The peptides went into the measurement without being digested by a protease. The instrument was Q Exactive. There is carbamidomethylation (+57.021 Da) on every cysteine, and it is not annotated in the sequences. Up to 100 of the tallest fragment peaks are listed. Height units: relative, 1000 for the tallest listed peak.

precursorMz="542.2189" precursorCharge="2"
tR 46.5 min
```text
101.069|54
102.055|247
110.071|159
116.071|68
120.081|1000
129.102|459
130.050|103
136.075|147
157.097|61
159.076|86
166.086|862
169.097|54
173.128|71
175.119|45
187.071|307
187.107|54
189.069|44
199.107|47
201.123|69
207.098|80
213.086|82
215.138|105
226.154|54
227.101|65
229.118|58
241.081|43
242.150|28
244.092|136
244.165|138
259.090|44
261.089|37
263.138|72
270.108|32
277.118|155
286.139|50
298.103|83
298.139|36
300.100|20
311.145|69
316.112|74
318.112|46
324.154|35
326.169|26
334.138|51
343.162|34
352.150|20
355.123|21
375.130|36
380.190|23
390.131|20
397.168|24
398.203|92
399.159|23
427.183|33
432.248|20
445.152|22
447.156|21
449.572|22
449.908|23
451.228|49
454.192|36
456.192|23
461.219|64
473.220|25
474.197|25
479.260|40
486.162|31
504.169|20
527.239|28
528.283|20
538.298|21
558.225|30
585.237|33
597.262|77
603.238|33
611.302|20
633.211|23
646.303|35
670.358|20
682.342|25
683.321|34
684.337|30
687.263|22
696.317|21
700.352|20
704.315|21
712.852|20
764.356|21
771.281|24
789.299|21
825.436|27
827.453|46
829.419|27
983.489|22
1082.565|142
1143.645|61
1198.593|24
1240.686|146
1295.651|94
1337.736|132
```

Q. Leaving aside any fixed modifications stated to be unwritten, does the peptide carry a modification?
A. No, there is none to report.

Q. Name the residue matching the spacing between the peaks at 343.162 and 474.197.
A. Gap of 131.035 observed, consistent with residue mass 131.040 for methionine (M).

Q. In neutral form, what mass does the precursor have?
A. 1082.423 Da, from (m/z − 1.00728) × 2.

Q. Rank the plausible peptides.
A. VGEGMEEGEF
Confidence: confident

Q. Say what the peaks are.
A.
166.09,y_1
352.15,y_3
157.10,b_2
286.14,b_3
343.16,b_4
474.20,b_5
603.24,b_6
789.30,b_8
277.12,y_2-H2O
334.14,y_3-H2O
456.19,b_5-H2O
585.24,b_6-H2O
129.10,a_2
244.09,internal GEG
298.10,internal EEG-H2O
300.10,internal EGM-H2O
316.11,internal EEG
318.11,internal EGM
375.13,internal GEGM
390.13,internal MEE
445.15,internal EEGE
447.16,internal EGME
102.06,imm(E)
120.08,imm(F)

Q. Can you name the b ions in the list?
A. b2, b3, b4, b5, b6 and b8.